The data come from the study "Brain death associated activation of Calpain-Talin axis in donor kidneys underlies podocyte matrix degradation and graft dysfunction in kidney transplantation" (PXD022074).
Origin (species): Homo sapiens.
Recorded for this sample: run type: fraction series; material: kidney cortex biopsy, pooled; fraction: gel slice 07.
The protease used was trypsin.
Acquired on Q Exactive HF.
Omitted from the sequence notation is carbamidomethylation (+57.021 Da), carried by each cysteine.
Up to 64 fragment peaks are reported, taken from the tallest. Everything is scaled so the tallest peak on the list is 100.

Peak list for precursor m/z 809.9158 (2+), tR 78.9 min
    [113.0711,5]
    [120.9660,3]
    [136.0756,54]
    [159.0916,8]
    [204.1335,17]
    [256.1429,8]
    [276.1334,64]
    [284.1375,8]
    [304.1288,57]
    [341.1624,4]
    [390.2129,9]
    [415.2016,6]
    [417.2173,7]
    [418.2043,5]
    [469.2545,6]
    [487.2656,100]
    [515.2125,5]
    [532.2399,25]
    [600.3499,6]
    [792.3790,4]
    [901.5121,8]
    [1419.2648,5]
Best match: [Delta:H(2)C(2)]-NYLDWLTSIPWGK
Reliability: 85%
Mods: an acetaldehyde adduct on the N-terminus; Calculated monoisotopic mass: 1617.8191 Da; Error: -1.3 ppm; Matched intensity: 94%; Cleavages seen: 8 of 12; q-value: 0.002; Protein match: Lon protease homolog, mitochondrial (LONP1, P36776); Taxon: Homo sapiens; Order taken from the database: N1-Y2, L6-S8, G12-K13
Ion assignments:
m/z 487.27: y4+
m/z 276.13: a2+
m/z 304.13: b2+
m/z 136.08: Y immonium
m/z 532.24: b4+
m/z 204.13: y2+
m/z 390.21: y3+
m/z 256.14: int PW-CO
m/z 159.09: W immonium
m/z 284.14: int PW
m/z 901.51: y8+
m/z 417.22: b3+
m/z 600.35: y5+
m/z 469.25: y4-H2O+
m/z 515.21: b4-NH3+
m/z 113.07: a1+
m/z 341.16: int PWG